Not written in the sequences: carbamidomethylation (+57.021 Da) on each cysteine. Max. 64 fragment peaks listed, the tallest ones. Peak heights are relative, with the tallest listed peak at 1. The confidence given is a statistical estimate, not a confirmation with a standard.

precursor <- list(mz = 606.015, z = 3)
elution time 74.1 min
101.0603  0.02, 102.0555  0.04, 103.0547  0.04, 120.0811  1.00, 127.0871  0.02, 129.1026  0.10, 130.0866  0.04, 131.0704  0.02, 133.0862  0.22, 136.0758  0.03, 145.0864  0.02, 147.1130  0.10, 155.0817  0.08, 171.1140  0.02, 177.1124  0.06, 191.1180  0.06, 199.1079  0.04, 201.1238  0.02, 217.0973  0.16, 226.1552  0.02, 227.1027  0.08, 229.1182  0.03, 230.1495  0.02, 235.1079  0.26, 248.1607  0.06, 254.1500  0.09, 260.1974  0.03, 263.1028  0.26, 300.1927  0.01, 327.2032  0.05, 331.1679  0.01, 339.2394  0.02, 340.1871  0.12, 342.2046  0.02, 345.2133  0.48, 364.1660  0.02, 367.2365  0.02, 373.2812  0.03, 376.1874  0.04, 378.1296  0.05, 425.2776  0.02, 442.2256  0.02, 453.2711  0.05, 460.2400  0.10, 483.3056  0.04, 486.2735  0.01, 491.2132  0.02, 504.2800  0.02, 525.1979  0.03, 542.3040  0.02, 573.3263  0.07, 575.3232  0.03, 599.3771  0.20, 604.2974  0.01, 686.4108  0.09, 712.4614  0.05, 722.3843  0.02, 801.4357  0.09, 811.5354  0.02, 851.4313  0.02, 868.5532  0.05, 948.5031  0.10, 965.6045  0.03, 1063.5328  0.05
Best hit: FDKLAFEPGVIPELLK (very strong)
Mods: none
Monoisotopic mass: 1815.0182 Da
Share of listed intensity explained: 57%
Backbone bonds with an ion: 12 of 15
Observed mass: 1815.023 Da
Order not shown by the fragments: F1-D2, K3-L4, P12-E13
Fragment matches: y1 = 147.1130, y2 = 260.1974, y3 = 373.2812, y5 = 599.3771, y5++ = 300.1927, y6 = 712.4614, y7 = 811.5354, y8 = 868.5532, y9 = 965.6045, y9++ = 483.3056, b2 = 263.1028, b4 = 504.2800, b5 = 575.3232, b6 = 722.3843, b7 = 851.4313, y1-H2O = 129.1026, y1-NH3 = 130.0866, b4-H2O = 486.2735, a2 = 235.1079, internal PG-CO = 127.0871, internal PG = 155.0817, internal EP-CO = 199.1079, internal EP = 227.1027, internal PGV = 254.1500, internal IPE = 340.1871, internal PGVI = 367.2365, internal IPEL = 453.2711, imm. E = 102.0555, imm. F = 120.0811

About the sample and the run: Digestion enzyme: trypsin. MS2 spectra: HCD, acquired on Q Exactive HF.